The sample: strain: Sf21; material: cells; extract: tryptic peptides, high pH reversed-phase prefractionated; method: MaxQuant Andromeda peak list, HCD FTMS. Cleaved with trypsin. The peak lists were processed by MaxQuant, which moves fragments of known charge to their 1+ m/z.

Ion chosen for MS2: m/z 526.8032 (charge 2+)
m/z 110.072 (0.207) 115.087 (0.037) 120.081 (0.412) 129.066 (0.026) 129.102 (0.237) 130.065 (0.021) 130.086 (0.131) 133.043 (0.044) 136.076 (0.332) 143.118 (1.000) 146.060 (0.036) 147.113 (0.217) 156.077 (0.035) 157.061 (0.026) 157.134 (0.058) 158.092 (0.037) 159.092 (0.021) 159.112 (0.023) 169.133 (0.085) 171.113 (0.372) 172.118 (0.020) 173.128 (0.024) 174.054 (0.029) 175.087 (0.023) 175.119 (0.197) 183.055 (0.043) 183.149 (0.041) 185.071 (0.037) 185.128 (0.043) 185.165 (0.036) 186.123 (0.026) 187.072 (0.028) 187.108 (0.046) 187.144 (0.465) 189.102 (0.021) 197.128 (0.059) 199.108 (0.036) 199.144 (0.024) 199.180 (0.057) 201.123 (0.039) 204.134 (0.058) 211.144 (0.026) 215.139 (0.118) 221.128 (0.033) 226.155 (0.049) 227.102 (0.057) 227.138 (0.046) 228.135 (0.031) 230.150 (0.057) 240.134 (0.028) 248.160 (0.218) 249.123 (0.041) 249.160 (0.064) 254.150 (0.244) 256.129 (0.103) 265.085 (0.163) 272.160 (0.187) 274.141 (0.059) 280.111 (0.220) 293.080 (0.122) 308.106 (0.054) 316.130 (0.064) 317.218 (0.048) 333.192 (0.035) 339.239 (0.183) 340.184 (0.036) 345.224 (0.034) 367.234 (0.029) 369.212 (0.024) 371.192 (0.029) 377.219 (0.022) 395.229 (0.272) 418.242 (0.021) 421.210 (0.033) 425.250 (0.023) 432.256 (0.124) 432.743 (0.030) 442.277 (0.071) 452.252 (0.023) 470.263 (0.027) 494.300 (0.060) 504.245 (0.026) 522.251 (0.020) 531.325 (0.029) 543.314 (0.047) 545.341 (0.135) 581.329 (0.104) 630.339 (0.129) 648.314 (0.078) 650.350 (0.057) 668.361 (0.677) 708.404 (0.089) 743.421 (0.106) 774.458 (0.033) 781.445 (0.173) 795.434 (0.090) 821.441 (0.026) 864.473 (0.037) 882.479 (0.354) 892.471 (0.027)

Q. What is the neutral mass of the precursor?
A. M = (m/z − 1.00728) × 2 = 1051.592 Da.

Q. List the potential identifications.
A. GLTISSVFTK
Confidence: confident, 99%

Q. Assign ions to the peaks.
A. 147.113 y1; 248.160 y2; 395.229 y3; 494.300 y4; 581.329 y5; 668.361 y6; 781.445 y7; 171.113 b2; 272.160 b3; 129.102 y1-H2O; 130.086 y1-NH3; 230.150 y2-H2O; 377.219 y3-H2O; 650.350 y6-H2O; 432.743 y8-H2O²⁺; 254.150 b3-H2O; 367.234 b4-H2O; 143.118 a2; 159.112 int SV-CO; 173.128 int IS-CO; 187.108 int SV; 187.144 int LT-CO; 197.128 int LT-H2O; 201.123 int IS; 215.139 int LT; 221.128 int FT-CO; 249.123 int FT; 256.129 int SSV-H2O; 274.141 int SSV; 421.210 int SSVF; 120.081 immonium F; 172.118 b2 13C

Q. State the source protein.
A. ADP-ribosylation factor (LOC118271968, A0A2H1VE15, Spodoptera frugiperda), residues 2 to 11.